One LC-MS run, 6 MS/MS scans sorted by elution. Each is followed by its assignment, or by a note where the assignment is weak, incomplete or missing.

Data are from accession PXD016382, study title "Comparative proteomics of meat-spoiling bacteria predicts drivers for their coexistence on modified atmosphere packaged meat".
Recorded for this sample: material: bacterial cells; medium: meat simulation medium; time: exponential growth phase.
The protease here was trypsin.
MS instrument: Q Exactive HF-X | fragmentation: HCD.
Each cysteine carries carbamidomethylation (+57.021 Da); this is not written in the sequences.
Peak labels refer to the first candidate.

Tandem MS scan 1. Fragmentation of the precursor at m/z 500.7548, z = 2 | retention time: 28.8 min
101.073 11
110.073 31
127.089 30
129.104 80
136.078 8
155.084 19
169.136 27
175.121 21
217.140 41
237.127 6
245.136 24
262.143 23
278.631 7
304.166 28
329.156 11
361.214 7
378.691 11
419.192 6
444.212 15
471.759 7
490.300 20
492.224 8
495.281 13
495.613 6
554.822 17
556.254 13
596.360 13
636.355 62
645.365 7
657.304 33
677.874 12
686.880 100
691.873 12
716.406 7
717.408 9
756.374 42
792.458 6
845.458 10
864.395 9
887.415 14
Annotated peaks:
175.121,y1
304.166,y2
419.192,y3
556.254,y4
278.631,y4²⁺
657.304,y5
329.156,y5²⁺
756.374,y6
378.691,y6²⁺
887.415,y7
444.212,y7²⁺
245.136,b2
217.140,a2
110.073,immonium H
ID: IMVTHDER
Assignment confidence: firm, 99%
Could also be: none in contention
Formula: C41H69N13O14S
Precursor error: +14.3 ppm
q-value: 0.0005
Protein: ABC transporter ATP-binding protein (BTBSAS_10224, A0A1D2KCC4)

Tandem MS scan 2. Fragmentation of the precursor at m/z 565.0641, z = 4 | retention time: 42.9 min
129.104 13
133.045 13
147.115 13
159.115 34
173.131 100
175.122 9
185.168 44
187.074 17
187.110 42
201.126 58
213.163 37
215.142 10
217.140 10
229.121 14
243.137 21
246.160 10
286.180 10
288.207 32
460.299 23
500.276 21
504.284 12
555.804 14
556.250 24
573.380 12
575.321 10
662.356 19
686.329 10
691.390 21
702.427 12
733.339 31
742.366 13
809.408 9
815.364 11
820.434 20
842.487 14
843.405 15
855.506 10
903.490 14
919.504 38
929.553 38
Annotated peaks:
175.122,y1
288.207,y2
504.284,y4
575.321,y5
662.356,y6
201.126,b2
173.131,a2
ID: TVIMN(deam)GRKPLQGAEVSATDLR
Assignment confidence: fair, 65%
Could also be: none in contention

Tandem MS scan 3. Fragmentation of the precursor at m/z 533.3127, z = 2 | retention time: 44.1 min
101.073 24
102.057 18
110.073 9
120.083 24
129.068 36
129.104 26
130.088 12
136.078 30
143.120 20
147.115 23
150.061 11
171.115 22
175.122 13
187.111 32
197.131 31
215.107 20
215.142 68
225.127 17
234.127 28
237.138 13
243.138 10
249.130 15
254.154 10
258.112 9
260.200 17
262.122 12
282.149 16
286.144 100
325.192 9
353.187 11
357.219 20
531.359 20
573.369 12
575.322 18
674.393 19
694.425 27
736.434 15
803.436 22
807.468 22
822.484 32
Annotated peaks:
147.115,y1
260.200,y2
531.359,y5
694.425,y6
822.484,y8
243.138,b2
129.104,y1-H2O
130.088,y1-NH3
225.127,b2-H2O
282.149,b3-H2O
353.187,b4-H2O
102.057,a1
215.142,a2
136.078,immonium Y
ID: EIGAYATVLK with an M+1 precursor
Assignment confidence: firm, 99%
Could also be: none in contention
Formula: C49H81N11O15
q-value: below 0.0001
Protein: Probable butyrate kinase (buk, A0A2X0QIZ3)

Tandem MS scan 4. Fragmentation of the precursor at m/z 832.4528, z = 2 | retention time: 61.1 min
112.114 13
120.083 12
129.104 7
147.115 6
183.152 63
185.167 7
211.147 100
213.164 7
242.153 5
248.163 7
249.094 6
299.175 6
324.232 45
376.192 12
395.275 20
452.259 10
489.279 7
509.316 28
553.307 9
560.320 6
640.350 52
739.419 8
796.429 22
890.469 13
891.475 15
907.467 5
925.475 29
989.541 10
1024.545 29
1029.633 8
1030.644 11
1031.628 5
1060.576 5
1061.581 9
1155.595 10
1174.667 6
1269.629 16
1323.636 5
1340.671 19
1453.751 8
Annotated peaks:
147.115,y1
248.163,y2
452.259,y4
553.307,y5
796.429,y8
1155.595,y11
1269.629,y12
1340.671,y13
1453.751,y14
211.147,b2
324.232,b3
395.275,b4
509.316,b5
640.350,b6
739.419,b7
925.475,b9
1024.545,b10
129.104,y1-H2O
1323.636,y13-NH3
907.467,b9-H2O
183.152,a2
299.175,int. IAN
120.083,immonium F
ID: (+26)-ALIANMVEGVSTGFTK
Assignment confidence: good, 90%
Could also be: none in contention
Precursor error: +15.6 ppm
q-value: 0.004
Protein: Large ribosomal subunit protein uL6 (rplF, A0A1D2LJB4)

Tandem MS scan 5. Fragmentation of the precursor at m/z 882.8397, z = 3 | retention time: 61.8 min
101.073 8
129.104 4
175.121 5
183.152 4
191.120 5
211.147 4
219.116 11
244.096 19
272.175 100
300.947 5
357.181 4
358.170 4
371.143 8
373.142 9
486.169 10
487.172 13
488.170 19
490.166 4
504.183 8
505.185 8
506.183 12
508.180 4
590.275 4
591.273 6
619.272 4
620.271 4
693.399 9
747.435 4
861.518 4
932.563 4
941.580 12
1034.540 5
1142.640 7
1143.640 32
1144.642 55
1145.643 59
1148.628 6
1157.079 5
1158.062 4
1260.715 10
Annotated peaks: no assignments
ID: unassigned

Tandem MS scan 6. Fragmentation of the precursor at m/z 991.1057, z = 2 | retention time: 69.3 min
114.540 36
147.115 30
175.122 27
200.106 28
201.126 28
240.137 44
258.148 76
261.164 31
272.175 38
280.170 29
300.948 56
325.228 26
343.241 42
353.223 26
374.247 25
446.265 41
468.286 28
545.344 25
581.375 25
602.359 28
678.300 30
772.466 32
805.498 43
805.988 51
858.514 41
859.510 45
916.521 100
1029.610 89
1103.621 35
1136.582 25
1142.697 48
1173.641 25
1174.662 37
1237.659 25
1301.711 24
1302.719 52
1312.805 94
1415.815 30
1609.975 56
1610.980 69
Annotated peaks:
147.115,y1
446.265,y4
545.344,y5
602.359,y6
772.466,y8
859.510,y9
916.521,y10
1029.610,y11
1142.697,y12
1312.805,y14
1609.975,y17
805.498,y17²⁺
258.148,b3
468.286,b5
240.137,b3-H2O
353.223,b4-H2O
201.126,int. SL
581.375,int. PTVGLI
1610.980,y17 13C
ID: IGSLPTVGLILGSGLGVLADK with an M+1 precursor
Assignment confidence: firm, 99%
Could also be: none in contention
Formula: C90H158N22O27
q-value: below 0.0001